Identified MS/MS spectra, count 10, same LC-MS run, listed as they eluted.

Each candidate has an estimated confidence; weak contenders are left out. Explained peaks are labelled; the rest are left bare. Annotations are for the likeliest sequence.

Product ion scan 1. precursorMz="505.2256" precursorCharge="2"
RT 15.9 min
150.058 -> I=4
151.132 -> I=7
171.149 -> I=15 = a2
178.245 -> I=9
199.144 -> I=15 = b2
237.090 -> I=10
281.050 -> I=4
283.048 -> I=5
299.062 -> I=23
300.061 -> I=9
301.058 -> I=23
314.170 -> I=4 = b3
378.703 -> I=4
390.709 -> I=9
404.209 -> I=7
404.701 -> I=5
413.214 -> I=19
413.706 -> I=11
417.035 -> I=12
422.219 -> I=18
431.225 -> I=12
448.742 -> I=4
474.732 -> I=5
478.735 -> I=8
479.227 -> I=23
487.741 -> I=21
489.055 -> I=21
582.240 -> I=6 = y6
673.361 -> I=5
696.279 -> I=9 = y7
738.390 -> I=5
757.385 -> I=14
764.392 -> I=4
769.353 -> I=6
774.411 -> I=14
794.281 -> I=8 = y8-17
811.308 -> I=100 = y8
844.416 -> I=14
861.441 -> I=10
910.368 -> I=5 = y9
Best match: VVDNGSGMCK (good)
Likely interfering peptide: QIRSSTTSM (2+, m/z 505.75): 150.058 [y1] | 237.090 [y2] | 673.361 [b6] | 769.353 [y7] | 774.411 [b7] | 861.441 [b8]

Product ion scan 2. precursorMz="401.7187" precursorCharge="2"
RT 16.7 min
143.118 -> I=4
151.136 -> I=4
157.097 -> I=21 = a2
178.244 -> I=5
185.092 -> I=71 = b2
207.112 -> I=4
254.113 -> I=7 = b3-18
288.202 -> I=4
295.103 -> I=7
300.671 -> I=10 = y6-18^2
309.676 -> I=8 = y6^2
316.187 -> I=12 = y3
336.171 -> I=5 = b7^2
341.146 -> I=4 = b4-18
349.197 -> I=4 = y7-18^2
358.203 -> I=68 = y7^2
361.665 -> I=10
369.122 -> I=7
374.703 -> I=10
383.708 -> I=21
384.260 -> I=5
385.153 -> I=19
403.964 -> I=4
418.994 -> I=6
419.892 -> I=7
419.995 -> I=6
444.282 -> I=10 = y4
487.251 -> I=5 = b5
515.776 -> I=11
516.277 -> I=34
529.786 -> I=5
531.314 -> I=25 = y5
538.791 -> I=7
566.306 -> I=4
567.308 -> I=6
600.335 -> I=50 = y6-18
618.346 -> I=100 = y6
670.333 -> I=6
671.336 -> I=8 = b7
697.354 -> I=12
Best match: SPSSKPSL (firm)

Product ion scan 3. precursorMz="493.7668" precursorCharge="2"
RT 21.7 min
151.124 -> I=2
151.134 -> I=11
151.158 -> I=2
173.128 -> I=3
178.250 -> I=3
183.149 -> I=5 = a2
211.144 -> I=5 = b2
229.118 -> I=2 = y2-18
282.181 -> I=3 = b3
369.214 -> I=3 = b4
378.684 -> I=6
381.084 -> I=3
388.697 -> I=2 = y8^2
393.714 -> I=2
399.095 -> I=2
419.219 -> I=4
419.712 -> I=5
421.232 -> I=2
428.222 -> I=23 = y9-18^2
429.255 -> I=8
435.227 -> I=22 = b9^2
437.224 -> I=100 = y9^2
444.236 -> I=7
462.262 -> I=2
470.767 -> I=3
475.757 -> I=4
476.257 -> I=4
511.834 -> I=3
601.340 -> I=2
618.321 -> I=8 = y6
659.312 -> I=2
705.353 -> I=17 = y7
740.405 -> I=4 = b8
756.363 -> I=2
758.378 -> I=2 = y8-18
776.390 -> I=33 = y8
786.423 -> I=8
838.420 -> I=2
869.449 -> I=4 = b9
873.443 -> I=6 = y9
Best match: LPASGRSAEV (firm)

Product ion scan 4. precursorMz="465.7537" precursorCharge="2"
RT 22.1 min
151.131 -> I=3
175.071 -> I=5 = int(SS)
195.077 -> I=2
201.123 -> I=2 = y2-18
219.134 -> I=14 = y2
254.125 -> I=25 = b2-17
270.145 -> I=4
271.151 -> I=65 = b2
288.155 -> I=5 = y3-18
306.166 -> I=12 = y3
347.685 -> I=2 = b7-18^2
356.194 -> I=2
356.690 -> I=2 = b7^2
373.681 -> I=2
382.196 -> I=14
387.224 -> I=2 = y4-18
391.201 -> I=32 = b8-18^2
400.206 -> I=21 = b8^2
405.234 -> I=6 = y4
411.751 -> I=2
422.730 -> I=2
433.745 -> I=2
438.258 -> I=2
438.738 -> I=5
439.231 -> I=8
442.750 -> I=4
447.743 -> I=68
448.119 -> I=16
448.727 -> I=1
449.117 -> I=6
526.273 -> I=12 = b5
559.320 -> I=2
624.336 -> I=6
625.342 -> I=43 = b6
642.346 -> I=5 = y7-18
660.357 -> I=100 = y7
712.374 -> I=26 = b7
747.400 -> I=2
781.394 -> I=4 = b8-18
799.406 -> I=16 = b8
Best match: NRPGTVSSL (firm)

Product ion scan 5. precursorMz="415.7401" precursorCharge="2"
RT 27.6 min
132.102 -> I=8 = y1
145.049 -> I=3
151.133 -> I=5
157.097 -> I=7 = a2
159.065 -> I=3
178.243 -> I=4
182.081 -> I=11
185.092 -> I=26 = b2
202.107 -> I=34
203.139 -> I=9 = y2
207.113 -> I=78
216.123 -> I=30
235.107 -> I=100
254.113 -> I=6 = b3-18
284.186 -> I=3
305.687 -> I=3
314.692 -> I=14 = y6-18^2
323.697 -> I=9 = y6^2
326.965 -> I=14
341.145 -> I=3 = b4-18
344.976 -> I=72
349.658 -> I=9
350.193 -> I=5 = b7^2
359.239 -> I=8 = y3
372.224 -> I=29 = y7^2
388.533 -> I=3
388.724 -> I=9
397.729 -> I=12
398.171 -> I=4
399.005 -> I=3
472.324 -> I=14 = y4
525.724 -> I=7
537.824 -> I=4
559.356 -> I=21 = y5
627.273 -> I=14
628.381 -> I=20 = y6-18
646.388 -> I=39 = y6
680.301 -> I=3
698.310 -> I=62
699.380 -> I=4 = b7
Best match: SPSSLRAL (firm)

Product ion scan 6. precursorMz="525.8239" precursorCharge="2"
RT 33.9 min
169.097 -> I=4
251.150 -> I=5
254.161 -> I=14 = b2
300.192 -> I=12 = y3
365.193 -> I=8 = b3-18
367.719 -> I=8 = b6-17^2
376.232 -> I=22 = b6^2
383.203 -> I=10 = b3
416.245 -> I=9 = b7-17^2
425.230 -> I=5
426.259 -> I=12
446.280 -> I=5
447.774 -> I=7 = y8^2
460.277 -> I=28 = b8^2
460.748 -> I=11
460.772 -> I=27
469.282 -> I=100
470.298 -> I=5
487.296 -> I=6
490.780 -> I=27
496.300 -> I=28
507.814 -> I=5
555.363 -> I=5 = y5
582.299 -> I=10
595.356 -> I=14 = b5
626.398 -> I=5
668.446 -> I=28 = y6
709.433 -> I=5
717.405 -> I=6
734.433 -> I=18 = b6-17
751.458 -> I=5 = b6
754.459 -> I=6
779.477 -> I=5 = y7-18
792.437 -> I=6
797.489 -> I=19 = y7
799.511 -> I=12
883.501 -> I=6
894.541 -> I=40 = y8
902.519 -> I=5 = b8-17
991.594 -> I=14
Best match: RPELVRPAL (firm)
Likely interfering peptide: APEQRPLQL (2+, m/z 526.30): 169.097 [b2] | 470.298 [y4] | 582.299 [b5] | 626.398 [y5] | 754.459 [y6] | 792.437 [b7] | 883.501 [y7]

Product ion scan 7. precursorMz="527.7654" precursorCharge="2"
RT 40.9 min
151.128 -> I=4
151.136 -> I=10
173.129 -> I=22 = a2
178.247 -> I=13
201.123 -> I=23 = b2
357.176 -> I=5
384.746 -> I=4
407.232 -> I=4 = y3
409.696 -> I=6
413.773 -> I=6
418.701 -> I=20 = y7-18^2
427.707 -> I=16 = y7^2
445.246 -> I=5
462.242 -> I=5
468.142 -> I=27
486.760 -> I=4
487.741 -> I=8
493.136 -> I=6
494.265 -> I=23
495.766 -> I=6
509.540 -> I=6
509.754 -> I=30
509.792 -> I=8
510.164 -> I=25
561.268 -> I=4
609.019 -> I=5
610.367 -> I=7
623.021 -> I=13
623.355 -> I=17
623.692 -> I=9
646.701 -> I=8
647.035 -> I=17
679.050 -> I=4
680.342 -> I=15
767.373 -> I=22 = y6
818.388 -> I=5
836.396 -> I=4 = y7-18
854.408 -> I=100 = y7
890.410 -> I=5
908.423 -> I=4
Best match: SLSECKIQF (good)

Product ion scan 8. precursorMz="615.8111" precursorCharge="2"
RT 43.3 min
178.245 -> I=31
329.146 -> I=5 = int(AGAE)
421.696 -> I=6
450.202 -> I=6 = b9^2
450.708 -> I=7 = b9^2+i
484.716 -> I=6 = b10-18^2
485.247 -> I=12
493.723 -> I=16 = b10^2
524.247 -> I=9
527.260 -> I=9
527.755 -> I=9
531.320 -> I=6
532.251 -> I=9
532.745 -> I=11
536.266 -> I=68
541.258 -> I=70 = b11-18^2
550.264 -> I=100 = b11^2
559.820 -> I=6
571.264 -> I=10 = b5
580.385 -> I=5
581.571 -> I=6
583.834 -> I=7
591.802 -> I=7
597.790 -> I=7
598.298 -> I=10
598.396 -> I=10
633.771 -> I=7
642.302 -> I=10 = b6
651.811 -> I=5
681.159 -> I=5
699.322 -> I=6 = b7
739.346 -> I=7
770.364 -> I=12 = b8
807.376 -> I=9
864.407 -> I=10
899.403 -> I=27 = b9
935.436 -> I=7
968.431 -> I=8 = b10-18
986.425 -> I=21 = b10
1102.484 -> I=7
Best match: GPMERAGAESIL (firm)

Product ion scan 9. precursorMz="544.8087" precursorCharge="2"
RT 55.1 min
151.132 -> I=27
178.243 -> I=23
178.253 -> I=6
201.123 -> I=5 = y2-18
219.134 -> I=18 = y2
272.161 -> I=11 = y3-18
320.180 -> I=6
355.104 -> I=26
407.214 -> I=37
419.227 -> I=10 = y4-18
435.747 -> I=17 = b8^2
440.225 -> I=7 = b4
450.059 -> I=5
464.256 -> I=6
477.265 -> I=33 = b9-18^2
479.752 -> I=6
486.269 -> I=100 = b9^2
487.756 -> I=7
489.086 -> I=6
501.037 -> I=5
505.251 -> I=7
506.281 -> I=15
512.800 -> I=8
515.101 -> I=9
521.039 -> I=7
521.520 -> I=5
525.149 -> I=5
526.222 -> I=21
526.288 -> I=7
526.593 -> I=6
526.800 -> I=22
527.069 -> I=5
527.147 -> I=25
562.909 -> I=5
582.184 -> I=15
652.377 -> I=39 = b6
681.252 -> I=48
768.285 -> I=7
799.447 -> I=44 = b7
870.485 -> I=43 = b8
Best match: RPADVIFATV (firm)

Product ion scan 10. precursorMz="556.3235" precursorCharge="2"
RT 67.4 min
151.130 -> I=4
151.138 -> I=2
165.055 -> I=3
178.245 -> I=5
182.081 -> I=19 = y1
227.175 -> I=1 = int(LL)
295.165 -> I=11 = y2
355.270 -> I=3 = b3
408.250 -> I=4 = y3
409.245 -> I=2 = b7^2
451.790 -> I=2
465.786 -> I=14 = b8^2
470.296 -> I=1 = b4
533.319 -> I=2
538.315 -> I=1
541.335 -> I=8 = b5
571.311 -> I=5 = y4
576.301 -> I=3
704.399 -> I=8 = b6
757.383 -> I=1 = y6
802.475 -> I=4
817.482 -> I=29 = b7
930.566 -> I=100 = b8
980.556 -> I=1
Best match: KLLDAYLLY (firm)

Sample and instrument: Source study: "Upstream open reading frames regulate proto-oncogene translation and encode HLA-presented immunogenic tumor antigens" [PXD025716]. Taxon: Homo sapiens. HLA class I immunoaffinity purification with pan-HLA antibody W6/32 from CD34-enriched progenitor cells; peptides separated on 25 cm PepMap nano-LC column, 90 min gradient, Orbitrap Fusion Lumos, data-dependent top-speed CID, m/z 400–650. Peptides analyzed as is, no protease digest. Fragmentation: CID.